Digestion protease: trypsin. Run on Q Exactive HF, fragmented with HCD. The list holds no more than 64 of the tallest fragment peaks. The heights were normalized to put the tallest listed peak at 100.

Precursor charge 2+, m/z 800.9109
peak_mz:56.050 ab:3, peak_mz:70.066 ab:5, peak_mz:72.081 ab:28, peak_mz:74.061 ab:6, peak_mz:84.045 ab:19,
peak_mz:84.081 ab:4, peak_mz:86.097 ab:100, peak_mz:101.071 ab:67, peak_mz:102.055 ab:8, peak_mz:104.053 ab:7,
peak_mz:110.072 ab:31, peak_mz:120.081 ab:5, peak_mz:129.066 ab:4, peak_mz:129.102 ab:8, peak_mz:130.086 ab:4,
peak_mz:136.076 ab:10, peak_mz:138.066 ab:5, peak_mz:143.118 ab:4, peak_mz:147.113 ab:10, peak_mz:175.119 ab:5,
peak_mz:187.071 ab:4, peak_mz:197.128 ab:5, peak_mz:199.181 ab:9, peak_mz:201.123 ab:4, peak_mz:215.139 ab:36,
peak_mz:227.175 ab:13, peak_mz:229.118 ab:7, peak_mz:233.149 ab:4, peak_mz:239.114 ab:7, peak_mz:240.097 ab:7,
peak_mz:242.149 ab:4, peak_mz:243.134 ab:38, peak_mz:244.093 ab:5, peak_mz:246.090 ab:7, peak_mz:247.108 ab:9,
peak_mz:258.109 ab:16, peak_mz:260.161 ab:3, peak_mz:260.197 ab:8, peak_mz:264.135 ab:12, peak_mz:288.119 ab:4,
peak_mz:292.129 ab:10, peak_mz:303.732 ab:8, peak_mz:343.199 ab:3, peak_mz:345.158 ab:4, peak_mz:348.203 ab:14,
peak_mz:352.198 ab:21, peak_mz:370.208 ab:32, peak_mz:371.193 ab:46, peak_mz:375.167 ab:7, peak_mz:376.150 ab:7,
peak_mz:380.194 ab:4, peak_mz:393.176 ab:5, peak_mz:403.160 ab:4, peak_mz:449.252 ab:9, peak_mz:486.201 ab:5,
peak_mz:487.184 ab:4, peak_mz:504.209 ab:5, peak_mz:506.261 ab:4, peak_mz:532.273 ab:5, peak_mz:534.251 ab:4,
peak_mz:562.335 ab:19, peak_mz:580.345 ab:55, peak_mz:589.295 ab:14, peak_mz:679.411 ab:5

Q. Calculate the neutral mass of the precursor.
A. (m/z − 1.00728) × 2 = 1599.807 Da.

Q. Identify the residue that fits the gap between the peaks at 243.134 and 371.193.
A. The spacing of 128.059 matches glutamine (Q), whose residue mass is 128.059.

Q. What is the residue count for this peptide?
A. Residues: 14.

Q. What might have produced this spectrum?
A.
* IEQYTEGTVPLHTL	0.99

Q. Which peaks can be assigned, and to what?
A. {"86.097": "immonium L/I", "101.071": "immonium Q", "580.345": "y5", "371.193": "b3", "243.134": "b2", "215.139": "a2", "370.208": "y3", "110.072": "immonium H", "72.081": "immonium V", "352.198": "y3-H2O", "562.335": "y5-H2O", "84.045": "immonium E-H2O", "258.109": "internal EQ", "348.203": "internal PLH", "264.135": "internal QY-CO", "292.129": "internal QY", "136.076": "immonium Y", "449.252": "internal PLHT", "102.055": "immonium E", "240.097": "internal EQ-H2O", "239.114": "internal HT", "375.167": "internal QYT-H2O", "74.061": "immonium T", "70.066": "immonium P", "393.176": "internal QYT", "679.411": "y6", "197.128": "internal VP", "534.251": "b4", "187.071": "internal EG", "233.149": "y2", "506.261": "a4", "201.123": "internal TV", "288.119": "internal TEG", "343.199": "a3"}

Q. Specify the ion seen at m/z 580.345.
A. m/z 580.345 is identified as y5, representing the last 5 residues (PLHTL), charge 1+.

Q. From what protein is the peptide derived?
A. Small ribosomal subunit protein uS3 (rpsC, A0A3F3H220), residues 173 to 186.

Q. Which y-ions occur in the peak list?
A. y2, y3, y5 and y6.